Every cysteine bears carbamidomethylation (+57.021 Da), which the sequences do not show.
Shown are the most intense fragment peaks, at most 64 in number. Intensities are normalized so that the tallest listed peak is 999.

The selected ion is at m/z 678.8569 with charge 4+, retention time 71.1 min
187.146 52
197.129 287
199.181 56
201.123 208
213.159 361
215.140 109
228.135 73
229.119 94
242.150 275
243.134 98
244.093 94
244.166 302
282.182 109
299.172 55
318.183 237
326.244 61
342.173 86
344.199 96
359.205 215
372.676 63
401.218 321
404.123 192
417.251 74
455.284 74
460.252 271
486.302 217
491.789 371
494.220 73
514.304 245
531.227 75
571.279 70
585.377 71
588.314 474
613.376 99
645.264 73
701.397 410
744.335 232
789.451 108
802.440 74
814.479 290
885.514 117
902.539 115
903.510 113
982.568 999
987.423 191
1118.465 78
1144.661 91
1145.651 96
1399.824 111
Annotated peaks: 359.205 y3; 460.252 y4; 588.314 y5; 701.397 y6; 814.479 y7; 885.514 y8; 982.568 y9; 491.789 y9++; 242.150 b2; 531.227 b4; 645.264 b5; 744.335 b6; 987.423 b8; 1118.465 b9; 571.279 y5-NH3; 789.451 y15-NH3++; 197.129 int. PV; 213.159 int. IV; 228.135 int. VQ; 244.093 int. EN; 282.182 int. PAI; 318.183 int. FGI; 344.199 int. PVF; 401.218 int. PVFG; 404.123 int. CEN; 417.251 int. VFGI; 514.304 int. PVFGI; 613.376 int. PVFGIV
Best match: LQCENVQDMPVFGIVPAIIQTPSR
How sure: 99%
Modifications: only the fixed ones | Elemental formula: C119H194N32O36S2 | Mass error: +7.7 ppm | Matched intensity: 74% | Protein: Disintegrin and metalloproteinase domain-containing protein 9 (Adam9, Q61072) | Protein positions: 573-596 | Species: Mus musculus | Residues the ladder does not order: L1-Q2, C3-E4, Q7-D8, P10-V15, P22-R24

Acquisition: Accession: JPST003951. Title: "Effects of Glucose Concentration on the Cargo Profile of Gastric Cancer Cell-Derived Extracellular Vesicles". Sampled organism(s): Mus musculus. Sample conditions: strain: GAN-KP gastric cancer cells; material: extracellular vesicles from conditioned medium. Proteolytic enzyme: trypsin. The instrument in this experiment was Q Exactive.